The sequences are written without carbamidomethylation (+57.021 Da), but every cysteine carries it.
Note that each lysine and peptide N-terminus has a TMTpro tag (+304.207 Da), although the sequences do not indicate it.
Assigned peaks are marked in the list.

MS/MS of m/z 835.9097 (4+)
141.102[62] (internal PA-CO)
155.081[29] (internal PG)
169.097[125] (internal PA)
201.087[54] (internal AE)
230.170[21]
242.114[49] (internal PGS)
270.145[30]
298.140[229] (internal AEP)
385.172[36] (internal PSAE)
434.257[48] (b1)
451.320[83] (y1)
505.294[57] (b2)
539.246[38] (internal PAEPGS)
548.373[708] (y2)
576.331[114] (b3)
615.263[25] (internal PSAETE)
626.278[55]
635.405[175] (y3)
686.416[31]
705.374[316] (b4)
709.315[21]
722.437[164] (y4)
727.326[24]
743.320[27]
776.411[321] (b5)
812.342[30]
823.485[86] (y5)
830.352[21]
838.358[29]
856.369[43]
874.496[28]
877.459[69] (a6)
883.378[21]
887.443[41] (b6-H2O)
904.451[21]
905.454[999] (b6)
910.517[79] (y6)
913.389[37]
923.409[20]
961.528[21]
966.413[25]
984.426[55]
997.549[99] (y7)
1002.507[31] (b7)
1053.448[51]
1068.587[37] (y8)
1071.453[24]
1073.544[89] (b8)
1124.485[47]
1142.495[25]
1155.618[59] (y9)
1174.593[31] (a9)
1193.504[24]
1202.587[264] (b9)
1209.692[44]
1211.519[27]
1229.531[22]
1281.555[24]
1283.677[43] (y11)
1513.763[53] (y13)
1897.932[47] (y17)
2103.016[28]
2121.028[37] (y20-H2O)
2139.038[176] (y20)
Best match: EAAEAEPAEPGSPSAETEGASASSTSSPK, 0.99
PTMs: only the fixed ones
Elemental formula: C126[13C]14H224N32[15N]4O57
Theoretical neutral mass: 3339.6087 Da
Matched intensity: 85%
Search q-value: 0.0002
Protein match: Myristoylated alanine-rich C-kinase substrate (Marcks, P30009)
Taxon: Rattus norvegicus
Observed mass: 3339.610 Da

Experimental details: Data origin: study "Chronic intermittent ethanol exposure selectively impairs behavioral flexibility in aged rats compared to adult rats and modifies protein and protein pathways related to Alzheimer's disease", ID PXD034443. Source organism: Rattus norvegicus. Experimental condition: material: hippocampus; time: young adult (8 weeks old at start); tmt mix: ethanol gavage and water gavage rats; fraction: 3. The protease here was trypsin. Recorded on Q Exactive HF.